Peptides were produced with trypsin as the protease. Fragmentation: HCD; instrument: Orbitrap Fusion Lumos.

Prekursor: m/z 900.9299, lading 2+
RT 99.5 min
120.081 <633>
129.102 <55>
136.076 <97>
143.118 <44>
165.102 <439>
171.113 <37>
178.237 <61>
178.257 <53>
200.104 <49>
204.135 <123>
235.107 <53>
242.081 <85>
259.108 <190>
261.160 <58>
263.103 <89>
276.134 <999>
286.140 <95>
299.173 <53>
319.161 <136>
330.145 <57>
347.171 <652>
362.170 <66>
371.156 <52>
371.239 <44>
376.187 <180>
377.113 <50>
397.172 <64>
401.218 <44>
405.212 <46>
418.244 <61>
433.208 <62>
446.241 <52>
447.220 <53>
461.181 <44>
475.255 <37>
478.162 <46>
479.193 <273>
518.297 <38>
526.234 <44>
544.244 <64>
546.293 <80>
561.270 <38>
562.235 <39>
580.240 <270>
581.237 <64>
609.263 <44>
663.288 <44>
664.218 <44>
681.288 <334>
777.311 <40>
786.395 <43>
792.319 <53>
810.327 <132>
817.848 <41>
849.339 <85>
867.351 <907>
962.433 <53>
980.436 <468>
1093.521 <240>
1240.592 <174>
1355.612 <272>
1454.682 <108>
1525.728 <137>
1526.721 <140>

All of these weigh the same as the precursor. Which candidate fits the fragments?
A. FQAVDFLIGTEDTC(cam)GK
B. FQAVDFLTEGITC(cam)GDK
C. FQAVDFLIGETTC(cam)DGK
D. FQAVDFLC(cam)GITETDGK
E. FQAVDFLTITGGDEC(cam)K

C
Number of matched b and y ions: 14 for A, 13 for B, 17 for C, 12 for D and 10 for E.

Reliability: confident, 99%
Assigned peaks: imm(F) at 120.081, y1-H2O at 129.102, internal AV-CO at 143.118, internal AV at 171.113, internal QA at 200.104, y2 at 204.135, internal DF-CO at 235.107, b2-NH3 at 259.108, internal FL at 261.160, internal DF at 263.103, b2 at 276.134, internal AVD at 286.140, internal QAV at 299.173, y3 at 319.161, b3-NH3 at 330.145, b3 at 347.171, internal VDF at 362.170, internal DFL at 376.187, internal TC(cam)D at 377.113, a4 at 418.244, internal AVDF at 433.208, b4 at 446.241, y4-H2O at 461.181, internal VDFL at 475.255, internal TTC(cam)D at 478.162, y4 at 479.193, b5-NH3 at 544.244, b5 at 561.270, y5-H2O at 562.235, y5 at 580.240, y6 at 681.288, y7-H2O at 792.319, y7 at 810.327, y8-H2O at 849.339, y8 at 867.351, y9-H2O at 962.433, y9 at 980.436, y10 at 1093.521, y11 at 1240.592, y12 at 1355.612, y13 at 1454.682, y14 at 1525.728, y14 isotope at 1526.721